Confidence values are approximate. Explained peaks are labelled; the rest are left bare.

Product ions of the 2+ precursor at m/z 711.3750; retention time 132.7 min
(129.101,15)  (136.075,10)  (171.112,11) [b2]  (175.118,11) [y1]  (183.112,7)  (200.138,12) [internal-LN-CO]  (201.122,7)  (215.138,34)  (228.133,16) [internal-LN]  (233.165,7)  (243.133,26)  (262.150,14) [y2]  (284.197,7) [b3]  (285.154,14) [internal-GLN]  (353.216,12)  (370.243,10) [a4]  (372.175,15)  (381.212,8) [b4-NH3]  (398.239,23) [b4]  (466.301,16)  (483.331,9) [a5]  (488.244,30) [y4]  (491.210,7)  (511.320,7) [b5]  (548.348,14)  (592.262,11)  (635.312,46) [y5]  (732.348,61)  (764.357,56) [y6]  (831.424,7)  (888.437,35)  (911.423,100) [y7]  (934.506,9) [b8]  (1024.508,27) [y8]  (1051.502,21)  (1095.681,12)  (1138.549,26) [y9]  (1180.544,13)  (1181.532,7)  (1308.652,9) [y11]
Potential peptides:
  IGLNLFEFPESR - 0.99
Calculated monoisotopic mass: 1420.7351 Da | Precursor mass error: +0.3 ppm | Bond coverage: 10 of 11 | Source protein: PPC domain-containing DNA-binding protein (WMQ36_10820, A0ABV1D4X8) | Position in protein: 133-144 | Protein's organism: Enterocloster hominis | Measured neutral mass: 1420.735 Da | Stretches of unproven order: P9-E10

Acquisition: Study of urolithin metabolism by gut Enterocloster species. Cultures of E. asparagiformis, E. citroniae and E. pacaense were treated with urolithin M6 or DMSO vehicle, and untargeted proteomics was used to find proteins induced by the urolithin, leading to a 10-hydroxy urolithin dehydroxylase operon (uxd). Sample conditions: material: cell lysate; treatment: vehicle (DMSO); time: 4 h. Digestion protease: trypsin. The mass spectrometer used for acquisition was Orbitrap Fusion.